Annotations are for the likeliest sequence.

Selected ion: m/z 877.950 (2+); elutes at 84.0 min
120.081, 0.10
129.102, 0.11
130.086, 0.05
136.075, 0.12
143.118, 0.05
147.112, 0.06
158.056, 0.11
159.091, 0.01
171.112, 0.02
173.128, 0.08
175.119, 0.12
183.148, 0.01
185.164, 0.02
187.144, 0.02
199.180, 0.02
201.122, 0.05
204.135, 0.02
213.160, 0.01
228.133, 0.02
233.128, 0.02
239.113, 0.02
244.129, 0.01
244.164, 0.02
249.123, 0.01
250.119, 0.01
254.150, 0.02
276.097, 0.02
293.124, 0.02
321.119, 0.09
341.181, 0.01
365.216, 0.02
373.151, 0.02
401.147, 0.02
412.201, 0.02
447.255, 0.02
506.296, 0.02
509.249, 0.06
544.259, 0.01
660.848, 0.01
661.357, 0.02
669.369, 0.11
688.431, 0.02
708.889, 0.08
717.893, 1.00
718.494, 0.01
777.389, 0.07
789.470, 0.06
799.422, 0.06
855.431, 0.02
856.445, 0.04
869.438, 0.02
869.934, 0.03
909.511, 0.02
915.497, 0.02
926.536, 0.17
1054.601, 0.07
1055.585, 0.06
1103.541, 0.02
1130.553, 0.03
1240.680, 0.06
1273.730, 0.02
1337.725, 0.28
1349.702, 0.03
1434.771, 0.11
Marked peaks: 175.119 -> y_1 | 688.431 -> y_6 | 789.470 -> y_7 | 926.536 -> y_8 | 1054.601 -> y_9 | 1240.680 -> y_10 | 1337.725 -> y_11 | 669.369 -> y_11(2+) | 1434.771 -> y_12 | 717.893 -> y_12(2+) | 799.422 -> y_13(2+) | 158.056 -> b_1 | 321.119 -> b_2 | 909.511 -> y_8-17 | 660.848 -> y_11-17(2+) | 708.889 -> y_12-18(2+) | 401.147 -> b_3-17 | 293.124 -> a_2 | 869.438 -> p-17(2+) | 173.128 -> internal-LS-28 | 185.164 -> internal-VL-28 | 201.122 -> internal-LS | 213.160 -> internal-VL | 239.113 -> internal-HT | 509.249 -> internal-PPWQ | 136.075 -> Imm-Y | 159.091 -> Imm-W | 869.934 -> p-17(2+) isotope
Best hit: (+43.01)-NYPPWQHTTLSVLR
Match probability: 99%
Chemical formula: C80H119N23O22 | Species: Homo sapiens | Observed mass: 1753.885 Da

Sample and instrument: This sample is of Homo sapiens origin. The digesting enzyme was trypsin. Peptides were fragmented with HCD.